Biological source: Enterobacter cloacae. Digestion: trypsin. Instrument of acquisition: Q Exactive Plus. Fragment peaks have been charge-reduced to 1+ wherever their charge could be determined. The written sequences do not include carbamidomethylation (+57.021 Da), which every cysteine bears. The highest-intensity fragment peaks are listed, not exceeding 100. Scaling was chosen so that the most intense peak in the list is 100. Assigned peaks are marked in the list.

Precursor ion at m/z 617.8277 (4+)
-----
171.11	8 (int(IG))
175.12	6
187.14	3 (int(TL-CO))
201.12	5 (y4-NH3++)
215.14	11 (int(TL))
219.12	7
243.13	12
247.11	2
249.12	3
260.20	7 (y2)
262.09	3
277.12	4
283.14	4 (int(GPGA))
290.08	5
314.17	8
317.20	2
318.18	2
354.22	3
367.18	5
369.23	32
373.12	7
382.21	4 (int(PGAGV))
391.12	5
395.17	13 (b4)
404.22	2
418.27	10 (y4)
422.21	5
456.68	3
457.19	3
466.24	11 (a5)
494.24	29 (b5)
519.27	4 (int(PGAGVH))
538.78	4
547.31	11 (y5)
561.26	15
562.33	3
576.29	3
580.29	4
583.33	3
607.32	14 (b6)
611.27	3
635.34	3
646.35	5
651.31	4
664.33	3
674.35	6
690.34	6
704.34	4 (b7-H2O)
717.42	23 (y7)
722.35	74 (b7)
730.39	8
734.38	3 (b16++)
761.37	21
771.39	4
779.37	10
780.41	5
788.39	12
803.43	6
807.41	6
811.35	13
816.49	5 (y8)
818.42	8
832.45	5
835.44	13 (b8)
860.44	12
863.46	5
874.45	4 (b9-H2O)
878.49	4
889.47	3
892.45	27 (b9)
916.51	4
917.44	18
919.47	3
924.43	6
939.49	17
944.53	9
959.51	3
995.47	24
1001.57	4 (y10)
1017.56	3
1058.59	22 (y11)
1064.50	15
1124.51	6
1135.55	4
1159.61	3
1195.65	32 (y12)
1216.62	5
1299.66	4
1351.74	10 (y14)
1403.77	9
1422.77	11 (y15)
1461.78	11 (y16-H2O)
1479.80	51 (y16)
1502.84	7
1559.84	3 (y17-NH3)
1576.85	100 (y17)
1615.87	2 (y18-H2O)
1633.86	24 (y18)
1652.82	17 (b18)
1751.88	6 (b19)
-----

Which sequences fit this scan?
AADHVIDIGPGAGVHGGQVVAEGTLK
Reliability: 99%

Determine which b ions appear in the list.
b4, b5, b6, b7, b8, b9, b16, b18 and b19.

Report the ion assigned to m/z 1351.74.
The signal at m/z 1351.74 corresponds to y14, namely the last 14 residues (GVHGGQVVAEGTLK), charge 1+.